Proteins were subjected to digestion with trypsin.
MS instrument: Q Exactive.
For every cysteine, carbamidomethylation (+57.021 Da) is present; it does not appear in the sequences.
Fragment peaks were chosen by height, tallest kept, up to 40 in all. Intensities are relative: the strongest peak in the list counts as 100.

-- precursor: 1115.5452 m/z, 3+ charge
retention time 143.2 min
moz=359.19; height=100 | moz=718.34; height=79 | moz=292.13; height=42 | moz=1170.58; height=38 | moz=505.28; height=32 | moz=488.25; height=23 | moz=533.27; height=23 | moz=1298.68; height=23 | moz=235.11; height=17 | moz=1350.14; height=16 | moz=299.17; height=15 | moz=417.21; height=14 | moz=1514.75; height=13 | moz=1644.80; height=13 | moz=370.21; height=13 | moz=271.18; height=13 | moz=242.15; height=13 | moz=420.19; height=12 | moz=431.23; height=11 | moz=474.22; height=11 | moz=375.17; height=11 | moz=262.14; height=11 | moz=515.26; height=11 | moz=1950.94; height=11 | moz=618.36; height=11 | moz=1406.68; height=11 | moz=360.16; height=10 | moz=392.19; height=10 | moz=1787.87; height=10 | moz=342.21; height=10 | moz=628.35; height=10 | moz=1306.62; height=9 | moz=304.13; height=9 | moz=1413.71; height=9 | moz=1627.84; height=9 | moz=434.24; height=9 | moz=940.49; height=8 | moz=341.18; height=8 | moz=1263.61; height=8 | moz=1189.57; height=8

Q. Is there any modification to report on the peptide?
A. None to report.

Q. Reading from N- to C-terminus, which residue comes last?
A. Lysine, K.

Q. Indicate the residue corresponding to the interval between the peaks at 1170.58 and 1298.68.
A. A gap of 128.10 fits lysine (K), residue mass 128.09.

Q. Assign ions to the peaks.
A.
262.14  y2
359.19  y3
474.22  y4
718.34  y6
1170.58  y10
1298.68  y11
1413.71  y12
1514.75  y13
1627.84  y14
1787.87  y15
1950.94  y16
1189.57  y20^2
1306.62  y22^2
1350.14  y23^2
1406.68  y24^2
235.11  b2
292.13  b3
420.19  b5
533.27  b6
341.18  y3-18
515.26  b6-18
628.35  b7-18
392.19  a5
505.28  a6
242.15  LQ internal
299.17  GAGL internal
360.16  PFD internal

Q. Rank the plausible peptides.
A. AYGAGLLSSFGELQYCLTDKPNLQPFDPDK (very strong)

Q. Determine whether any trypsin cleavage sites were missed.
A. None.

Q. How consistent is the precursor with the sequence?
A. Using the theoretical m/z of 1115.5430, one obtains an error of +2.0 ppm.

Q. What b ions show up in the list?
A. b2, b3, b5 and b6.

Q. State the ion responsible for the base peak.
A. It is y3 at m/z 359.19: the last 3 residues (PDK), charge 1+.